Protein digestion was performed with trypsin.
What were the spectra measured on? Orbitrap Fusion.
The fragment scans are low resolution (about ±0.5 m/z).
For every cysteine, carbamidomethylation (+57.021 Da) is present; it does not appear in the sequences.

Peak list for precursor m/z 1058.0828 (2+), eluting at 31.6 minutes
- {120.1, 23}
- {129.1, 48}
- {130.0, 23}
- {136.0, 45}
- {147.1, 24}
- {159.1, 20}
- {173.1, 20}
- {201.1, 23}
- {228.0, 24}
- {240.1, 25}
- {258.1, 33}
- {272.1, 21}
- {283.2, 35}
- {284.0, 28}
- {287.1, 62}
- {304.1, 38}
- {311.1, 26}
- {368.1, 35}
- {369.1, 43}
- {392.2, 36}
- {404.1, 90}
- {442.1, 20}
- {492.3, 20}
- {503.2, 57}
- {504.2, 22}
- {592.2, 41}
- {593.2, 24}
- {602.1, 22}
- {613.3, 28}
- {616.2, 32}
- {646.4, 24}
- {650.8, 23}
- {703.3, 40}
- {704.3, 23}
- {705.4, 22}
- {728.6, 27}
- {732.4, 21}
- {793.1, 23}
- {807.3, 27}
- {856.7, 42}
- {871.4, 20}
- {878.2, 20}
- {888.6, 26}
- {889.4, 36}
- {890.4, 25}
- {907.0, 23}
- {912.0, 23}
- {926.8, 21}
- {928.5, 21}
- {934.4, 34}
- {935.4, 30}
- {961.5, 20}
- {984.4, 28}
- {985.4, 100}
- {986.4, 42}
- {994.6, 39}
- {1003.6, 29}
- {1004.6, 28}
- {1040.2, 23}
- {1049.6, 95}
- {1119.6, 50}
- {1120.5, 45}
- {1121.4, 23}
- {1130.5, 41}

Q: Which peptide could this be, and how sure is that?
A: FRPEINLDKLWSLVGAEK - almost certain

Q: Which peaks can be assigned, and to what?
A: y1-H2O 129.1, y1 147.1, Imm-W 159.1, b2-NH3 287.1, b2 304.1, y4 404.1, y5 503.2, y5 M+1 504.2, y6 616.2, y7 703.3, y7 M+1 704.3, y8-H2O 871.4, y8 889.4, y8 M+1 890.4, y9-H2O or y17++ 984.4, b8 985.4, b8 M+1 986.4, y10 1130.5